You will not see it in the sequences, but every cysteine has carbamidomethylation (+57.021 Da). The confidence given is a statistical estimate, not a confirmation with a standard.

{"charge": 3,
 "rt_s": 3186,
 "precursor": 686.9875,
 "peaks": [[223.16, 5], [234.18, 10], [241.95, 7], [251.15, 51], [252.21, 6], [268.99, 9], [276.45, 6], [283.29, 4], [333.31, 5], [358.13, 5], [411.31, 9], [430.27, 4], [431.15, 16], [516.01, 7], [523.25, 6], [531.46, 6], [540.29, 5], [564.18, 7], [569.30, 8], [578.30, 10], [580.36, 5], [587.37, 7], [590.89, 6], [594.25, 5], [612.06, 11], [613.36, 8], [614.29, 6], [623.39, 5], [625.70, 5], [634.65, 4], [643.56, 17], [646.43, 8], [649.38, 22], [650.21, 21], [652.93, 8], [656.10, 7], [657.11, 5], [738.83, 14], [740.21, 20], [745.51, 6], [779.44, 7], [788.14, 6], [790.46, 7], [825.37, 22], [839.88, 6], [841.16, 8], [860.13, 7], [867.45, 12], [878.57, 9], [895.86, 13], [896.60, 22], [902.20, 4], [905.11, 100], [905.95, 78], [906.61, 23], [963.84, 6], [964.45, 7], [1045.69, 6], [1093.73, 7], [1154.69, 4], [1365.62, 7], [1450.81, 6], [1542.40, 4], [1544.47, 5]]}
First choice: LHCAGRPLSYWMTGCHL
Confidence in the match: 99%
Modified residues: only the fixed ones | Monoisotopic mass: 2057.9386 Da | Error: +1.0 ppm | Share of listed intensity explained: 34% | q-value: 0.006 | Protein: Lysozyme like 6 (LYZL6, A0A8D0MBH6) | Taxon: Sus scrofa | Specificity: one end was not made by the enzyme | Order not fixed by the main ion series: A4-M12, T13-C15, H16-L17
Assignments: 223.16 -> a2; 251.15 -> b2; 268.99 -> y2; 411.31 -> b3; 587.37 -> y5; 643.56 -> b16(3+) or y16-H2O(3+); 649.38 -> y16(3+); 825.37 -> y14(2+); 895.86 -> b15(2+) or y15-H2O(2+); 905.11 -> y15(2+)

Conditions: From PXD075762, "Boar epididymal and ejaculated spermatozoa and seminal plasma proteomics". The sample analysed here came from Sus scrofa domesticus. The study characterises the proteomes of boar epididymal spermatozoa, ejaculated spermatozoa and seminal plasma to identify seminal plasma proteins bound to ejaculated sperm. Pooled samples from several boars were separated by SDS-PAGE into 20 gel bands each, and each band was analysed by nanoLC-MS/MS, in technical triplicate for the sperm samples. Digestion enzyme: trypsin. The measurements used LTQ Orbitrap Velos as the mass spectrometer and CID for fragmentation. MS2 resolution: low (0.5 m/z tolerance).